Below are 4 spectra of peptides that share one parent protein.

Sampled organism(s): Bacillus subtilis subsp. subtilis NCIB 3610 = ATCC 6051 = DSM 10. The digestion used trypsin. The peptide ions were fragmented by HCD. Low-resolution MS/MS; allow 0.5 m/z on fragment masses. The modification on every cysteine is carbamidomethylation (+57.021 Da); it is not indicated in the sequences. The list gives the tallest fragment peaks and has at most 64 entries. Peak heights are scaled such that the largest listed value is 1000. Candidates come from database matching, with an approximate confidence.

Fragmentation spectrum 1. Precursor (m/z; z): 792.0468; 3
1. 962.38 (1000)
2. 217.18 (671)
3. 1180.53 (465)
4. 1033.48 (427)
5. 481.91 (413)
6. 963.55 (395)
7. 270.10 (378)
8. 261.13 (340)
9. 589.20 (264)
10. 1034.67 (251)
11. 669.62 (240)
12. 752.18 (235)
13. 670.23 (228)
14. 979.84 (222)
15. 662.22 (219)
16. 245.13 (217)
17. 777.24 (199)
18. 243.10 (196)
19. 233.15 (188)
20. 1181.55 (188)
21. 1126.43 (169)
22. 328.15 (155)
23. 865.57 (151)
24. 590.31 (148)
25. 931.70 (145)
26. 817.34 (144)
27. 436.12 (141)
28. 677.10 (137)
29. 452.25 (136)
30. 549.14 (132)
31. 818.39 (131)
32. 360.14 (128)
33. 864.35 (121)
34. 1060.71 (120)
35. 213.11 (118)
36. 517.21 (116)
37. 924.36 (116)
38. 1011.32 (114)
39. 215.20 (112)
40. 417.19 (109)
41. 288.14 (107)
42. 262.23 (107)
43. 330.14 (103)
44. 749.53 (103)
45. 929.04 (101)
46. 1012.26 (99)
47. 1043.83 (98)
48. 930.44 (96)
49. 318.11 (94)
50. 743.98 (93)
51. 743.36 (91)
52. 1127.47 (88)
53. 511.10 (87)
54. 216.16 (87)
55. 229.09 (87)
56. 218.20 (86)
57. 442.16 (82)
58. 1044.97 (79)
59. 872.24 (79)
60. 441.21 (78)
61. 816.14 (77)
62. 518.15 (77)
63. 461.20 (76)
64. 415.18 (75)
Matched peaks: 452.25 -> y4, 589.20 -> y5 +H, 752.18 -> y6 +Y, 962.38 -> y8 +PL, 481.91 -> y8++, 1033.48 -> y9 +A, 517.21 -> y9++, 1180.53 -> y10 +F, 749.53 -> y13++ +GFL, 872.24 -> y15++ +NM, 929.04 -> y16++ +N, 1043.83 -> y18++ +ET, 288.14 -> b3 +SSI, 417.19 -> b4 +E, 518.15 -> b5 +T, 270.10 -> b3-H2O, 662.22 -> b12-H2O++, 963.55 -> y8 13C, 1034.67 -> y9 13C, 1181.55 -> y10 13C
Best candidate: SSIETNNMGFLFAPLYHSSMK
Probability: 0.99
Close rivals: none close

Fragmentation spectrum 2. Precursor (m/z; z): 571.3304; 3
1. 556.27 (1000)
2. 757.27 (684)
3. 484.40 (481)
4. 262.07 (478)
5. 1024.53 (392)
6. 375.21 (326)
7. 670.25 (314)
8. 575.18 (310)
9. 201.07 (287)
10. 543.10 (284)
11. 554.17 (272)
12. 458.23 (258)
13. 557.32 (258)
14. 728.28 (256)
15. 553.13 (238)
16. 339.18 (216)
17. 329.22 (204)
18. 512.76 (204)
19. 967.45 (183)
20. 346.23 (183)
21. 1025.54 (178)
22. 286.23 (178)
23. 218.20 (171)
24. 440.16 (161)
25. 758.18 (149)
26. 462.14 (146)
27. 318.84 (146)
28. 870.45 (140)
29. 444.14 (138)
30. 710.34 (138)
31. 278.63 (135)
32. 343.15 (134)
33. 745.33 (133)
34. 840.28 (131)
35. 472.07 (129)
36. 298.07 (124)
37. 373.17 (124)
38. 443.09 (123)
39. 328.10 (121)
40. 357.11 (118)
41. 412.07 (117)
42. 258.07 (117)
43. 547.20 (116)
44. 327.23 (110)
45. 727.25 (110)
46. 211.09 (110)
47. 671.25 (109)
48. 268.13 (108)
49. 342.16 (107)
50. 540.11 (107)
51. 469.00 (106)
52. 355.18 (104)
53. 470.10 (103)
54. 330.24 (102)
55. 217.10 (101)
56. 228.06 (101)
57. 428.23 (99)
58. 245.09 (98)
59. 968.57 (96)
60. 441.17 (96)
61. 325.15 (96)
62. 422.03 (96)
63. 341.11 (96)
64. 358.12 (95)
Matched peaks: 218.20 -> y2 +AK, 346.23 -> y3 +Q, 556.27 -> y5 +PL, 670.25 -> y6 +N, 757.27 -> y7 +S, 870.45 -> y8 +L, 967.45 -> y9 +P, 484.40 -> y9++, 1024.53 -> y10 +G, 201.07 -> b2 +TV, 462.14 -> b4 +FN, 575.18 -> b5 +L, 745.33 -> b7 +LG, 328.10 -> y3-H2O, 444.14 -> b4-H2O, 727.25 -> b7-H2O, 512.76 -> y10++ or b10-H2O++, 557.32 -> y5 13C, 671.25 -> y6 13C, 758.18 -> y7 13C, 968.57 -> y9 13C, 1025.54 -> y10 13C
Best candidate: TVFNLLGPLSNPLQAK
Probability: 0.99
Close rivals: none close

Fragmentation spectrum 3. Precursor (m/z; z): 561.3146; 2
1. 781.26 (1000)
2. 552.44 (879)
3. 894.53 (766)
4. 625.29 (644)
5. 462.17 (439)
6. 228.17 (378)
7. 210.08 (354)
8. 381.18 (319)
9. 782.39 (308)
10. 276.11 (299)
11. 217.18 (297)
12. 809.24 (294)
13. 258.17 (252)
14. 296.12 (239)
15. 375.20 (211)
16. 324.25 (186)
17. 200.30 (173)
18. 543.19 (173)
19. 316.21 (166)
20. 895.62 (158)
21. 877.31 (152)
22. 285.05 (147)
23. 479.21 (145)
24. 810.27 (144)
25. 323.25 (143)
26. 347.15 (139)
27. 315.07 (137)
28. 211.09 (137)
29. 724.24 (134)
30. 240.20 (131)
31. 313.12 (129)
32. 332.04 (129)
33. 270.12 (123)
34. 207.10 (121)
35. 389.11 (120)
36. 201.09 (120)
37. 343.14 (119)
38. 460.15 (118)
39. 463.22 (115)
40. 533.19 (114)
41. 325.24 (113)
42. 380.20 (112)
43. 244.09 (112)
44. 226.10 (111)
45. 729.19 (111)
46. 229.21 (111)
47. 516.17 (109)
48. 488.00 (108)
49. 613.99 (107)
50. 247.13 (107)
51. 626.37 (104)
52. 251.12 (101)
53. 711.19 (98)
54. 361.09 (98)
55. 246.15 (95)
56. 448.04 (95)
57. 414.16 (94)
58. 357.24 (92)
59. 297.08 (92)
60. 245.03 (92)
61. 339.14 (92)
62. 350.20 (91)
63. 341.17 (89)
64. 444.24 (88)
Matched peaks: 276.11 -> y2 +EK, 375.20 -> y3 +V, 462.17 -> y4 +S, 625.29 -> y5 +Y, 724.24 -> y6 +V, 781.26 -> y7 +G, 894.53 -> y8 +I, 228.17 -> b2 +QV, 341.17 -> b3 +I, 444.24 -> y4-H2O, 210.08 -> b2-H2O, 323.25 -> b3-H2O, 324.25 -> b3-NH3, 380.20 -> b4-H2O, 381.18 -> b4-NH3, 479.21 -> b5-H2O, 313.12 -> a3 or y5++, 552.44 -> p-H2O++, 463.22 -> y4 13C, 626.37 -> y5 13C, 782.39 -> y7 13C, 895.62 -> y8 13C
Best candidate: QVIGVYSVEK
Probability: 0.99
Close rivals: none close

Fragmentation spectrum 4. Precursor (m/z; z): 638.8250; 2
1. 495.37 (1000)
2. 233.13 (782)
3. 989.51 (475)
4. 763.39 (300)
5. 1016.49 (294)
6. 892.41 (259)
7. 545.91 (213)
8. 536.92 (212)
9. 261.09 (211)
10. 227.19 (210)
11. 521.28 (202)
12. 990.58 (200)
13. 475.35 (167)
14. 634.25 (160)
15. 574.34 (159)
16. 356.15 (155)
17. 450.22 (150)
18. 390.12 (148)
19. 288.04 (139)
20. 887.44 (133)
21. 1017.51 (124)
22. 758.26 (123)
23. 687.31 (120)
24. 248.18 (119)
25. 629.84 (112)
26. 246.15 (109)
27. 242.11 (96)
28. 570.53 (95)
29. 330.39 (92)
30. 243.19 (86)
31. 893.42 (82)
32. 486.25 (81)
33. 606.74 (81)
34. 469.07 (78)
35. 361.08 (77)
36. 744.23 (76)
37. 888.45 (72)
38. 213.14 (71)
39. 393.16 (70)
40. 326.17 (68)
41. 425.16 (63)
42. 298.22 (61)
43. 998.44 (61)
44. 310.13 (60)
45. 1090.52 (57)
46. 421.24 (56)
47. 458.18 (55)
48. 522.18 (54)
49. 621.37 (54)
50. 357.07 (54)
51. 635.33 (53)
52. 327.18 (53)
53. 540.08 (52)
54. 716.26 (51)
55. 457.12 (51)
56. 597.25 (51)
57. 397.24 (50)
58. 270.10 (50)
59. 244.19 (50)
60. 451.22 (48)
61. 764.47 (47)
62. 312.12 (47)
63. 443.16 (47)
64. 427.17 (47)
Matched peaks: 246.15 -> y2 +VK, 393.16 -> y3 +F, 450.22 -> y4 +G, 521.28 -> y5 +A, 634.25 -> y6 +L, 763.39 -> y7 +E, 892.41 -> y8 +E, 989.51 -> y9 +P, 495.37 -> y9++, 1090.52 -> y10 +T, 545.91 -> y10++, 288.04 -> b3 +GET, 536.92 -> y10-H2O++, 270.10 -> b3-H2O, 486.25 -> a5 or y9-H2O++, 629.84 -> p-H2O++, 451.22 -> y4 13C, 522.18 -> y5 13C, 635.33 -> y6 13C, 764.47 -> y7 13C, 893.42 -> y8 13C, 990.58 -> y9 13C
Best candidate: GETPEELAGFVK
Probability: 0.99
Close rivals: none close

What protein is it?
Anthranilate phosphoribosyltransferase (trpD, P03947).

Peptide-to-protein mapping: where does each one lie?
GETPEELAGFVK (47-58), SSIETNNMGFLFAPLYHSSMK (138-158), TVFNLLGPLSNPLQAK (171-186), QVIGVYSVEK (188-197).

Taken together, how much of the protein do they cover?
The protein has 338 residues and they cover 59 of them (17%).